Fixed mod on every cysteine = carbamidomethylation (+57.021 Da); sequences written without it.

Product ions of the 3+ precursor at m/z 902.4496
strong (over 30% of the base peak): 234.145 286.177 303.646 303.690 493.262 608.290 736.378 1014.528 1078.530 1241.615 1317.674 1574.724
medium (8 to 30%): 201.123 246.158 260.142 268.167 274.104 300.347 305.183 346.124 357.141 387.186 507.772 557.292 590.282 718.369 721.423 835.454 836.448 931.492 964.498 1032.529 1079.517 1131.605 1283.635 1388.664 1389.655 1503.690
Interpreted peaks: 201.123 = int(TV), 234.145 = y2, 260.142 = int(MK), 268.167 = b3-H2O, 274.104 = int(GDT), 286.177 = b3, 305.183 = y3, 387.186 = int(GDTI), 493.262 = y5, 507.772 = b10-H2O^2, 557.292 = b11-H2O^2, 590.282 = y6-H2O, 608.290 = y6, 718.369 = y7-H2O, 736.378 = y7, 835.454 = y8, 931.492 = b9, 964.498 = y9, 1014.528 = b10-H2O, 1032.529 = b10, 1078.530 = y10, 1131.605 = b11, 1241.615 = y11, 1317.674 = b13, 1388.664 = y12, 1389.655 = y12 M+1, 1503.690 = y13, 1574.724 = y14
Possible identities:
  IATMKGDTITVADFYNEVKN[+0.9840]STASK 95%
Calculated mass: 2704.3266 Da; Error: +0.2 ppm; Matched intensity: 78%; Bond coverage: 15 of 24; Source protein: Foldase protein PrsA (prsA, Q8CVC6); Species: Streptococcus mutans

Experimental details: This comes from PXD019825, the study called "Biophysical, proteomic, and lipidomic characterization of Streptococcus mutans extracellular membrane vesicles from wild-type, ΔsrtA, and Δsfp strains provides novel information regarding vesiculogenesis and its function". Organism of origin: Streptococcus mutans serotype C. Recorded for this sample: material: cytoplasmic membrane; medium: Terleckyj defined medium; genotype: wild type. Proteins were cut into peptides with trypsin. The instrument was Q Exactive HF.